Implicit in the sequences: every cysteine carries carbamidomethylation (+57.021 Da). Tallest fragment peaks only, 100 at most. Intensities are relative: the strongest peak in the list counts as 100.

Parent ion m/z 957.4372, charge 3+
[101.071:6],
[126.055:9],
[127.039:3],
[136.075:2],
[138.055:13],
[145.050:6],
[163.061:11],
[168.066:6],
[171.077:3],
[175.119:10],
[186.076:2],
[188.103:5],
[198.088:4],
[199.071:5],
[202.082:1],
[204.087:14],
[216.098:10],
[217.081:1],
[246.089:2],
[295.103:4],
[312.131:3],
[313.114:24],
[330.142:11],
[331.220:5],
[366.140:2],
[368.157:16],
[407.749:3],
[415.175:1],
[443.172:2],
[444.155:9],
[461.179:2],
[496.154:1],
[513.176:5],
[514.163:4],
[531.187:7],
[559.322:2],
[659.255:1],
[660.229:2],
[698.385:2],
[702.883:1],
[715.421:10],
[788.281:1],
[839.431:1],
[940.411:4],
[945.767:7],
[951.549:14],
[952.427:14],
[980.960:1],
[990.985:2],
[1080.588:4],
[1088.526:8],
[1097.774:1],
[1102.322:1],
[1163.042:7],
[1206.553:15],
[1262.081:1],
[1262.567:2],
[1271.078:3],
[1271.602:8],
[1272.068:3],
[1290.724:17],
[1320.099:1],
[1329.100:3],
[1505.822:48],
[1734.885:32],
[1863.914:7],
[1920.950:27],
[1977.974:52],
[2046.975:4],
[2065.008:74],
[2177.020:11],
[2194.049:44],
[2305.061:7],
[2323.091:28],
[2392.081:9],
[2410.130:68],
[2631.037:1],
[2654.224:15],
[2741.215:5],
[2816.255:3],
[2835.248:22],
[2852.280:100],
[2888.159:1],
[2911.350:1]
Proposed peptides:
1. QSNMSEESGGEGGDTNPLEHVGVVERR (confidence 0.99)
Formula: C114H184N38O47S; Theoretical neutral mass: 2869.2897 Da; Source protein: Sodium stibogluconate resistance protein (Tb07.27E10.660, Q57ZF5); Protein positions: 168-194; Protein's organism: Trypanosoma brucei; Order not fixed by the main ion series: Q1-S2, G13-D14, P17-L18, G22-V23, V24-E25
Annotated peaks:
101.071 a1
175.119 y1
188.103 a2
198.088 b2-H2O
199.071 b2-NH3
202.082 SN internal
216.098 b2
217.081 SE internal
246.089 NM internal
312.131 b3-H2O
313.114 b3-NH3
330.142 b3
331.220 y2
407.749 y7++
443.172 b4-H2O
444.155 b4-NH3
461.179 b4
531.187 b5-NH3
559.322 y4
659.255 b6-H2O
660.229 b6-NH3
698.385 y6-NH3
702.883 y12++
715.421 y6
788.281 b7-H2O
839.431 y15++
951.549 y8
1080.588 y9
1088.526 y21-H2O++
1262.081 y24-H2O++
1262.567 y24-NH3++
1271.078 y24++
1290.724 y11
1505.822 y13
1734.885 y16
1863.914 y17
1920.950 y18
1977.974 y19
2046.975 y20-H2O
2065.008 y20
2177.020 y21-NH3
2194.049 y21
2305.061 y22-H2O
2323.091 y22
2392.081 y23-H2O
2410.130 y23

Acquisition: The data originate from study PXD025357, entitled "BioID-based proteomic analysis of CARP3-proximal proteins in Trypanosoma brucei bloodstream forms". Taxonomy: Trypanosoma brucei. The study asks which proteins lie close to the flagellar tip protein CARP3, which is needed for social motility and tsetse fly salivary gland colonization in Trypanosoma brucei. The sample: material: cells; time: bloodstream form. Digestion protease: trypsin. The measurements were made on Q Exactive. The software merged each recognised isotope cluster into one peak at charge 1.